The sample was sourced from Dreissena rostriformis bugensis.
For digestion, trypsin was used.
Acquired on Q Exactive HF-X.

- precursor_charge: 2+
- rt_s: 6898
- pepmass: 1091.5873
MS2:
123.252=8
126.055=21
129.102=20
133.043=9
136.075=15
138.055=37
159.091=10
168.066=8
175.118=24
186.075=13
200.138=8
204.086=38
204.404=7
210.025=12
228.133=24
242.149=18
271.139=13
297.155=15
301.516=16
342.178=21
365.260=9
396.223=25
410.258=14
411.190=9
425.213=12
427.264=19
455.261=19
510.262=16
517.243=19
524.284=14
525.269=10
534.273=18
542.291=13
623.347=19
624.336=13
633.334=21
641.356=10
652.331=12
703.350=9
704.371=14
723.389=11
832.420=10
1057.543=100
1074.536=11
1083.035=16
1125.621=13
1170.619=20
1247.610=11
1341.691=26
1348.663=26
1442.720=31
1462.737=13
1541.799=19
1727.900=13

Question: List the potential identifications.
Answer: AGVNISVVTGNLPQQAVQQMK, 99%

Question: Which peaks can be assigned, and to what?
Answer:
| m/z | ion |
|---|---|
| 534.273 | y4 |
| 633.334 | y5 |
| 704.371 | y6 |
| 832.420 | y7 |
| 1057.543 | y9 |
| 1170.619 | y10 |
| 1341.691 | y12 |
| 1442.720 | y13 |
| 1541.799 | y14 |
| 1727.900 | y16 |
| 228.133 | b3 |
| 342.178 | b4 |
| 455.261 | b5 |
| 542.291 | b6 |
| 641.356 | b7 |
| 1125.621 | b12 |
| 129.102 | y1-H2O |
| 517.243 | y4-NH3 |
| 524.284 | b6-H2O |
| 525.269 | b6-NH3 |
| 623.347 | b7-H2O |
| 624.336 | b7-NH3 |
| 723.389 | b8-NH3 |
| 200.138 | a3 |
| 427.264 | a5 |
| 271.139 | int(GVN) |
| 425.213 | int(PQQA) |

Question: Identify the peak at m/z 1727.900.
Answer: m/z 1727.900 is assigned as y16, that is, the last 16 residues (SVVTGNLPQQAVQQMK), charge 1+.

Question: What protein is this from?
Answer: coproporphyrinogen oxidase (DPMN_054179, A0A9D4CPU4, Dreissena polymorpha), residues 143 to 163 (shared; other genes: 1).